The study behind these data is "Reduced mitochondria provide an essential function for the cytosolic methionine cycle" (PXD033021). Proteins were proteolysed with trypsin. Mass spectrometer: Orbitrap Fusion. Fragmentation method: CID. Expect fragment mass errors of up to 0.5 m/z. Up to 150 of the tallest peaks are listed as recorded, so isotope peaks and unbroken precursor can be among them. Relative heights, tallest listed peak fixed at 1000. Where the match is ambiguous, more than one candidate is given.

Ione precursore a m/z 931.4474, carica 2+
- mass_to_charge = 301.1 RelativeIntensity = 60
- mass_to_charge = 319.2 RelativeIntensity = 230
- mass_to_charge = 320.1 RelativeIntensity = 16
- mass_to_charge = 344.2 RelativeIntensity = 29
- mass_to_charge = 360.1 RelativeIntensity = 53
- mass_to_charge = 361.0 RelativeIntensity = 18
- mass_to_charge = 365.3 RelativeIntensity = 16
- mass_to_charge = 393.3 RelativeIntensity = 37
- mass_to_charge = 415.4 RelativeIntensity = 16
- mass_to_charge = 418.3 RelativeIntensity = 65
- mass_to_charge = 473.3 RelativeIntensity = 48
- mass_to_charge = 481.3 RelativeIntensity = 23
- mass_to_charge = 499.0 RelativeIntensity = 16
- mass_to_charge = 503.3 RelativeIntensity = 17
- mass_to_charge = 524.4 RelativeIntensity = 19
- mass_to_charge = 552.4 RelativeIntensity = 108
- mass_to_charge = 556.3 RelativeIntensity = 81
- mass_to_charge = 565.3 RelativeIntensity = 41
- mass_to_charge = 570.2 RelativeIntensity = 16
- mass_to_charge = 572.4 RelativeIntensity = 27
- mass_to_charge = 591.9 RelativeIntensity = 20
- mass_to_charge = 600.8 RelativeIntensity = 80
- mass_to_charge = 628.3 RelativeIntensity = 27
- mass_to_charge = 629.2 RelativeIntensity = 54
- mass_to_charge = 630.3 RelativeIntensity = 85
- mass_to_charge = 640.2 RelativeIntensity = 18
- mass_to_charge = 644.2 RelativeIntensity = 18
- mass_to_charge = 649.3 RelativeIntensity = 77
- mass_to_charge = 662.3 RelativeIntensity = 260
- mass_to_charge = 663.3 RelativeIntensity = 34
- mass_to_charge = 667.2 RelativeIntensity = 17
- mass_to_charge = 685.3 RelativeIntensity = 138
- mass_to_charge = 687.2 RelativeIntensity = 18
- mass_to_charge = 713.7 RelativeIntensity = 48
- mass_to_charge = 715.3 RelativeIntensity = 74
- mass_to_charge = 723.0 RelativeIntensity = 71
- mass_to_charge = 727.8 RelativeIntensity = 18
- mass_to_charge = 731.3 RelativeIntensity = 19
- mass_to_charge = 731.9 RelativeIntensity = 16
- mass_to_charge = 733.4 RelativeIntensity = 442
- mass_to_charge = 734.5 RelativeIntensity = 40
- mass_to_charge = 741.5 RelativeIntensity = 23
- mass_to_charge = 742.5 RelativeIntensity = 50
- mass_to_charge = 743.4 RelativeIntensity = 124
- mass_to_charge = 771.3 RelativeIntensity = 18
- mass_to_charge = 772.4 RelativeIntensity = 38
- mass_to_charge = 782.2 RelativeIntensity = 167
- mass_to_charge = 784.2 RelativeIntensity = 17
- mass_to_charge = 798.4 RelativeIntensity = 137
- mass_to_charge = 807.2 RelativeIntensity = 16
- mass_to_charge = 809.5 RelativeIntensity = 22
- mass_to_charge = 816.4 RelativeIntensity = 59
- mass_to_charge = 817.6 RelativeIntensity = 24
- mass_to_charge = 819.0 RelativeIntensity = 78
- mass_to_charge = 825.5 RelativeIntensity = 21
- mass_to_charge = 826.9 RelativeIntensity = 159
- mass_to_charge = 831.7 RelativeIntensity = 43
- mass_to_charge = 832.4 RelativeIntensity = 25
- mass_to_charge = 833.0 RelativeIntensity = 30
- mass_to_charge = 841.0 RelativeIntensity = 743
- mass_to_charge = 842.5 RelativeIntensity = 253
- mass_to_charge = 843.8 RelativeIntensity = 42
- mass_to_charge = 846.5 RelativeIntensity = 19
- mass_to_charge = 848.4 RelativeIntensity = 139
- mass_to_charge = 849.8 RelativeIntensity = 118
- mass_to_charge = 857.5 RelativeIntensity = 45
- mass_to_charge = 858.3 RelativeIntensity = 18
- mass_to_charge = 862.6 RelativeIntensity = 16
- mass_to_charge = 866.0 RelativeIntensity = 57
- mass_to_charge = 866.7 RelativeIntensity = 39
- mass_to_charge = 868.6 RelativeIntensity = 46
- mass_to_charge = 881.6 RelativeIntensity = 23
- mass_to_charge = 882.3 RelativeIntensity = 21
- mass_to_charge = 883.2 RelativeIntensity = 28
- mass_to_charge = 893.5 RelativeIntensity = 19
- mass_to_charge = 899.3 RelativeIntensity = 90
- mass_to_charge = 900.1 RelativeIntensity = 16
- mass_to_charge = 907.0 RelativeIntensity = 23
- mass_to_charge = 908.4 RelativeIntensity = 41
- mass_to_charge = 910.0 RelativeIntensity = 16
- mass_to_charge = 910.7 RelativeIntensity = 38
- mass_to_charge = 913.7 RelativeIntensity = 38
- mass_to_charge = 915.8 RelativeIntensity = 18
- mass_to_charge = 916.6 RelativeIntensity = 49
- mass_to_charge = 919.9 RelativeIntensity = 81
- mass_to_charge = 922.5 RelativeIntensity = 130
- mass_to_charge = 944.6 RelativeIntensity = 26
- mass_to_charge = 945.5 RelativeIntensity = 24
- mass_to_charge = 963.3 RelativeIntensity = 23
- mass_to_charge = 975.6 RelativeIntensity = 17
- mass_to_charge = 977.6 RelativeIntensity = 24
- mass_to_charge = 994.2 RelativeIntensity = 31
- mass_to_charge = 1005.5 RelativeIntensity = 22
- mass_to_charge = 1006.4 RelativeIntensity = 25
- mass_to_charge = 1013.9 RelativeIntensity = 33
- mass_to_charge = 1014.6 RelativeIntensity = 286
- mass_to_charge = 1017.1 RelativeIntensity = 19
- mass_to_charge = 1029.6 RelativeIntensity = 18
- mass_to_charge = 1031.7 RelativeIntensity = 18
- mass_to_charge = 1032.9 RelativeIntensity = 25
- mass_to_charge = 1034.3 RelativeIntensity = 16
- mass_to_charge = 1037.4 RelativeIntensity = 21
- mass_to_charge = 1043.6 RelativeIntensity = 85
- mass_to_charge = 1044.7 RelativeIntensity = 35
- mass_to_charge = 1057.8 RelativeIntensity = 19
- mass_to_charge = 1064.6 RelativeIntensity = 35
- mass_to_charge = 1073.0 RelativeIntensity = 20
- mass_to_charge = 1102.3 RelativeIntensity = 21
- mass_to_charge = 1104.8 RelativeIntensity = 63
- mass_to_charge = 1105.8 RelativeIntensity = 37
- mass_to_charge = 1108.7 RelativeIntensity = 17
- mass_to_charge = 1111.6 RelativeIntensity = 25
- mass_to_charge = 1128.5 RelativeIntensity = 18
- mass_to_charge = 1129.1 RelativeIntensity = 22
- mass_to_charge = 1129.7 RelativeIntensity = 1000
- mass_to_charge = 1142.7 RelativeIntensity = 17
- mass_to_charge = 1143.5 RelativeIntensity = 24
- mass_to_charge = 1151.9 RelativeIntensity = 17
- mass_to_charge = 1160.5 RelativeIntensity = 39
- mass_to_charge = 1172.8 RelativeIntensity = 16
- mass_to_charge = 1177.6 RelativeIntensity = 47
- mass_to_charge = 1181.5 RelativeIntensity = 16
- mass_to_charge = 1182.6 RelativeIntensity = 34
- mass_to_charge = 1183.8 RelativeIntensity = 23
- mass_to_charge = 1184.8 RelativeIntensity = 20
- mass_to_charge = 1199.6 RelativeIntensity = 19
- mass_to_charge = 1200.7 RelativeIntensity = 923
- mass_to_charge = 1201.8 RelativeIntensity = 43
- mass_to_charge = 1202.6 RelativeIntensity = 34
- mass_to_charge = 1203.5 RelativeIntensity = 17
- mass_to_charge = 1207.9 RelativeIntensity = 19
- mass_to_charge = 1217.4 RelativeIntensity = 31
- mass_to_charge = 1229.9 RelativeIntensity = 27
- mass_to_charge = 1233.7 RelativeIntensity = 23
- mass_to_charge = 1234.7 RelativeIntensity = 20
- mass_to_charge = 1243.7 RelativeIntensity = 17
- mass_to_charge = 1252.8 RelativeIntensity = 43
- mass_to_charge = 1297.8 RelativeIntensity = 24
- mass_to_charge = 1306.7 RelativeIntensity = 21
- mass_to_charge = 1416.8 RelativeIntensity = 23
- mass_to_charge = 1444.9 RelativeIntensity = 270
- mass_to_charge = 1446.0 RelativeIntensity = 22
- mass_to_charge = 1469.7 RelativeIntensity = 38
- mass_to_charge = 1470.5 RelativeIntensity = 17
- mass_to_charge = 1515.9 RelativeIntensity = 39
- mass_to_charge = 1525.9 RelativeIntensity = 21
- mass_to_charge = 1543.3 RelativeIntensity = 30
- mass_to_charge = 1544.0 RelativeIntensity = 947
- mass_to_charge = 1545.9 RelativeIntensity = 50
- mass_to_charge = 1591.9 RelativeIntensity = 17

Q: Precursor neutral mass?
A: 1860.880 Da, obtained as 2 × (m/z − 1.00728).

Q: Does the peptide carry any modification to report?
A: Yes, the following: a TMT 6/10/11-plex tag on the N-terminus.

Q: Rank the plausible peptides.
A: [+229.1629]-YYELTDDAPFVHY (very strong)

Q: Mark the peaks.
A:
- 1129.7: b(7)
- 1544.0: b(11)
- 1200.7: b(8)
- 841.0: b(12)^2+
- 733.4: y(6)
- 1014.6: b(6)
- 1444.9: b(10)
- 662.3: y(5)
- 319.2: y(2)
- 848.4: y(7)
- 685.3: b(3)
- 798.4: b(4)
- 922.5: prec-H2O^2+
- 899.3: b(5)
- 556.3: b(2)
- 418.3: y(3)
- 301.1: y(2)-H2O
- 1177.6: y(10)
- 1201.8: b(8) isotope
- 565.3: y(4)
- 734.5: y(6) isotope
- 1469.7: y(12)
- 393.3: b(1)
- 1064.6: y(9)
- 663.3: y(5) isotope
- 1182.6: b(8)-H2O
- 1111.6: b(7)-H2O
- 963.3: y(8)
- 1446.0: b(10) isotope
- 1525.9: b(11)-H2O
- 1306.7: y(11)
- 1470.5: y(12) isotope
- 900.1: b(5) isotope